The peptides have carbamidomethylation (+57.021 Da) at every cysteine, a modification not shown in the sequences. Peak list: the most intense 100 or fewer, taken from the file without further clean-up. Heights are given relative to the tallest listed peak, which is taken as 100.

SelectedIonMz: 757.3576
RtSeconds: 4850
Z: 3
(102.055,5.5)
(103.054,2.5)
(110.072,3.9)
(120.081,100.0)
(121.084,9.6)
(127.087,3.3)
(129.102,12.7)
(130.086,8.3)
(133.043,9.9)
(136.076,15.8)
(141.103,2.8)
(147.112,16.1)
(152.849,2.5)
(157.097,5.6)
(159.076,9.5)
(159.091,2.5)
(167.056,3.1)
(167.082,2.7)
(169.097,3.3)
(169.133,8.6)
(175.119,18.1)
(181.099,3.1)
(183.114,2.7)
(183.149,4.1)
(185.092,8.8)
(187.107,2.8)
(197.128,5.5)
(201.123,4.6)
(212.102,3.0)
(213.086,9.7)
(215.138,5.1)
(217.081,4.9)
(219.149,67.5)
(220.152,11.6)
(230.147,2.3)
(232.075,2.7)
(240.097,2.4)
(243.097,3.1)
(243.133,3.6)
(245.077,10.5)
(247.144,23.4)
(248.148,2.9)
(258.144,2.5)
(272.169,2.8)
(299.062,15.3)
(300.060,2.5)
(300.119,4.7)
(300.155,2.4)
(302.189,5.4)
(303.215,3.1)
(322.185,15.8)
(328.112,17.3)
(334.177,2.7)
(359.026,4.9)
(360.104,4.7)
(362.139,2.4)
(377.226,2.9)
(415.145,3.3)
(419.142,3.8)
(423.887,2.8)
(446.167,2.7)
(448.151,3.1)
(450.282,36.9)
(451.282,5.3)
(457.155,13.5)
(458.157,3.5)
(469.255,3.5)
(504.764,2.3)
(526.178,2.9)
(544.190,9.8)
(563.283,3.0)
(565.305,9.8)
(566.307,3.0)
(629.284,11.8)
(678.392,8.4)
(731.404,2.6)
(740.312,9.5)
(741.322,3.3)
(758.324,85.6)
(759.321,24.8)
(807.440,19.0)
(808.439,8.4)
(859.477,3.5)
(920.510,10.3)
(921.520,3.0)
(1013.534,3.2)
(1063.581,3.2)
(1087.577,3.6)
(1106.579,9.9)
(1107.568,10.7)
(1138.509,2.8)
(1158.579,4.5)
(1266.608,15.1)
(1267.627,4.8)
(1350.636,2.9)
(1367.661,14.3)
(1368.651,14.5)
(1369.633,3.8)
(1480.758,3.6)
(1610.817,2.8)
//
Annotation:
147.112 → y1 +K
303.215 → y2 +R
450.282 → y3 +F
565.305 → y4 +D
678.392 → y5 +L
807.440 → y6 +E
920.510 → y7 +I
1106.579 → y9 +GE
1266.608 → y10 +C
1367.661 → y11 +T
1480.758 → y12 +L
247.144 → b2 +FV
334.177 → b3 +S
129.102 → y1-H2O
130.086 → y1-NH3
1350.636 → y11-NH3
219.149 → a2
157.097 → int SP-CO
167.082 → int SP-H2O
169.097 → int VS-H2O
185.092 → int SP
187.107 → int VS
197.128 → int LT-H2O
213.086 → int PD
215.138 → int LT
217.081 → int DE-CO
243.133 → int EL
245.077 → int DE
300.119 → int SPD
300.155 → int GEI
328.112 → int PDD
360.104 → int DDE
415.145 → int SPDD
448.151 → int TCGE
457.155 → int PDDE
102.055 → imm(E)
120.081 → imm(F)
133.043 → imm(C(cam))
121.084 → imm(F) isotope
220.152 → a2 isotope
248.148 → b2 isotope
451.282 → y3 isotope
458.157 → int PDDE isotope
566.307 → y4 isotope
808.439 → y6 isotope
921.520 → y7 isotope
Top hit: FVSPDDELTCGEIELDFRK
Confidence: 0.99
PTMs: only the fixed ones | Formula: C99H152N24O35S | Theoretical neutral mass: 2269.0573 Da | Precursor mass error: -2.8 ppm | Bonds covered: 13 of 18 | From protein: Uncharacterized protein (PTTT1_LOCUS8877, A0A8J9S1H3) | Protein's organism: Phaeodactylum tricornutum | Order taken from the database: F1-V2, P4-E7, G11-E12

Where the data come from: Organism: Phaeodactylum tricornutum. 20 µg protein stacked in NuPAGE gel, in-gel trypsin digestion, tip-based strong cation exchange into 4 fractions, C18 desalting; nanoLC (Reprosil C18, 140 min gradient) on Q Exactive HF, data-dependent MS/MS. Sample conditions: strain: Pt1 CCMP2561; material: cells; time: 7 days. The proteins were cleaved with trypsin. MS2 spectra: HCD, acquired on Q Exactive HF.